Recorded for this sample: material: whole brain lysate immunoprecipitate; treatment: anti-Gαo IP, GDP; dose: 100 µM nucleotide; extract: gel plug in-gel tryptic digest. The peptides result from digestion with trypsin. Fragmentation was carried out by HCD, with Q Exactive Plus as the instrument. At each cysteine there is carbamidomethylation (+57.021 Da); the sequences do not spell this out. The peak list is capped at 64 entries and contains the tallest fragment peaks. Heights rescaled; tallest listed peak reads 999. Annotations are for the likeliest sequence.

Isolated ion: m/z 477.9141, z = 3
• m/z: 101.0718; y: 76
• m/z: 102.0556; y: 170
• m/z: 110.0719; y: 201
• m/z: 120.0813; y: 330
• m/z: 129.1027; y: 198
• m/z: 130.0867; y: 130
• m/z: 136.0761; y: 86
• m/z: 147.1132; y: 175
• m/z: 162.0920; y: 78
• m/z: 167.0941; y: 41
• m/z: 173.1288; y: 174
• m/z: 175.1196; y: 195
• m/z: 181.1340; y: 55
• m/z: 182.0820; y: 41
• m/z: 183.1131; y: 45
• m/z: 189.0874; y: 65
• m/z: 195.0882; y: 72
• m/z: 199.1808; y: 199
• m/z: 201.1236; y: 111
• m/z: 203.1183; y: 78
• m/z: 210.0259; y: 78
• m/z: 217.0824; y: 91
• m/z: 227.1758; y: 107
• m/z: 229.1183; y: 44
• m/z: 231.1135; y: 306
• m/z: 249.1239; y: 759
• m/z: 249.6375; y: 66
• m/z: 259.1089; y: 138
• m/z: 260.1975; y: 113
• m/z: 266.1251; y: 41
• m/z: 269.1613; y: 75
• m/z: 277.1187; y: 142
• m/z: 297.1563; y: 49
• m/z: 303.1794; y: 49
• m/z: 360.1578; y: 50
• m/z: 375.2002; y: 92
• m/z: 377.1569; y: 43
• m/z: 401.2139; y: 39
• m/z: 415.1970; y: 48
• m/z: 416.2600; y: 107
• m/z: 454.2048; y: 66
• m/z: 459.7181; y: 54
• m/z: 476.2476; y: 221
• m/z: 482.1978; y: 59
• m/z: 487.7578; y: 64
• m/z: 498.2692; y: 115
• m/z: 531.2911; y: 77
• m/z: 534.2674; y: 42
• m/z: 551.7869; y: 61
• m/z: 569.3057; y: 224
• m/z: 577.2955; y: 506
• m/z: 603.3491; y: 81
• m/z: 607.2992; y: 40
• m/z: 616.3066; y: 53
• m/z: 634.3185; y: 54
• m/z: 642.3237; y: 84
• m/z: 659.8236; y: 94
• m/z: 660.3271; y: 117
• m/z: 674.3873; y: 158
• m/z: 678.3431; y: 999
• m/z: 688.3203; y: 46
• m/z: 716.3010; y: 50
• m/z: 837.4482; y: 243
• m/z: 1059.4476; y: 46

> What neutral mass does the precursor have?
First m/z − 1.00728, then × 3: 1430.720 Da.

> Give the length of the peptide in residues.
13 amino acid residues.

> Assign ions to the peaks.
101.0718: imm Q
102.0556: imm E
110.0719: imm H
129.1027: y1-H2O
130.0867: y1-NH3
136.0761: imm Y
147.1132: y1
173.1288: a2
183.1131: b2-H2O
201.1236: b2
260.1975: y2
266.1251: internal-AGH
415.1970: b8++
487.7578: y8++
551.7869: y10++
603.3491: y5
607.2992: y11-H2O++
616.3066: y11++
659.8236: y12++
660.3271: y12++ isotope
674.3873: y6
837.4482: y7

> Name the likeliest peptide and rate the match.
LSEAGHYASQQIK (99%)

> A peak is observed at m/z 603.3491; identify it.
You are looking at y5 at m/z 603.3491, which corresponds to the last 5 residues (SQQIK), charge 1+.

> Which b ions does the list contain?
b2 and b8.

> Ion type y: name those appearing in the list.
y1, y2, y5, y6, y7, y8, y10, y11 and y12.